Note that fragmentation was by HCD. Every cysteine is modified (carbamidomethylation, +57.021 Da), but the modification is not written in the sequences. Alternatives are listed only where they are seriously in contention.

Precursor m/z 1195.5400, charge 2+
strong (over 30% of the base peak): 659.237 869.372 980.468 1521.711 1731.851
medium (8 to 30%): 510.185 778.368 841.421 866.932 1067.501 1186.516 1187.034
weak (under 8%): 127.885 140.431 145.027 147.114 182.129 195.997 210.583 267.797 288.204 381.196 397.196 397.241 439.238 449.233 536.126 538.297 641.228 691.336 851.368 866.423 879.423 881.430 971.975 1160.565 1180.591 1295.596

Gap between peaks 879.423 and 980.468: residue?
The residue mass of threonine (T) is 101.048, which matches the gap of 101.045.

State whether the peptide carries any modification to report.
No.

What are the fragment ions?
y1 147.114 | int PMPI 439.238 | y4 449.233 | b5-H2O 510.185 | b6-H2O 641.228 | b6 659.237 | y7 691.336 | y8 778.368 | b8-H2O 851.368 | y17 2+ 866.423 | b8 869.372 | y9 879.423 | y19-NH3 2+ 971.975 | y10 980.468 | y11 1067.501 | y12 1180.591 | precursor-H2O 2+ 1186.516 | precursor-NH3 2+ 1187.034 | y13 1295.596 | y15 1521.711 | y17 1731.851

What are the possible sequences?
EGDEPMPIPEDLSTTSGGQQSSK
Estimated probability: 99%
Other candidates: none